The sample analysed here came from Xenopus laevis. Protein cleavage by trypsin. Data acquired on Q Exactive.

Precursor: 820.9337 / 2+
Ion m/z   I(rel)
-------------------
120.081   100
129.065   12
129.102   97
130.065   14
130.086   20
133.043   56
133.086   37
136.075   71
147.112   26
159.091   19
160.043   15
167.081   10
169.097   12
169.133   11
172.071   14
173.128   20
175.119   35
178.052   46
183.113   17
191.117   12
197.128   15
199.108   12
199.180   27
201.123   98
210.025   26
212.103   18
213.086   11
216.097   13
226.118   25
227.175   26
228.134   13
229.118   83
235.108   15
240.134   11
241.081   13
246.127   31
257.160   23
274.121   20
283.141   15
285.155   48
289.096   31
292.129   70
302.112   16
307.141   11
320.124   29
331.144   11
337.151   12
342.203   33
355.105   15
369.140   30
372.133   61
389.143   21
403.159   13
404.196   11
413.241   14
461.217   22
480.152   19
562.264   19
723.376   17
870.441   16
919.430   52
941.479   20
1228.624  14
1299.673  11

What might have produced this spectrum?
DLLASSLAFGNYNKK (prob. 99%)

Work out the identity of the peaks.
F immonium	120.081
y1-H2O	129.102
y1-NH3	130.086
Y immonium	136.075
y1	147.112
a2	201.123
b2	229.118
b3	342.203
b4	413.241
y6	723.376
y7	870.441
y8	941.479
y11	1228.624
y12	1299.673

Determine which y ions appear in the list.
y1, y6, y7, y8, y11 and y12.

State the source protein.
RNA helicase (XELAEV_18012344mg, A0A974DNL4), residues 362 to 376; number of other genes with the same peptide: 1.

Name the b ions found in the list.
b2, b3 and b4.

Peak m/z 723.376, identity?
The m/z 723.376 peak is y6, meaning the last 6 residues (GNYNKK), charge 1+.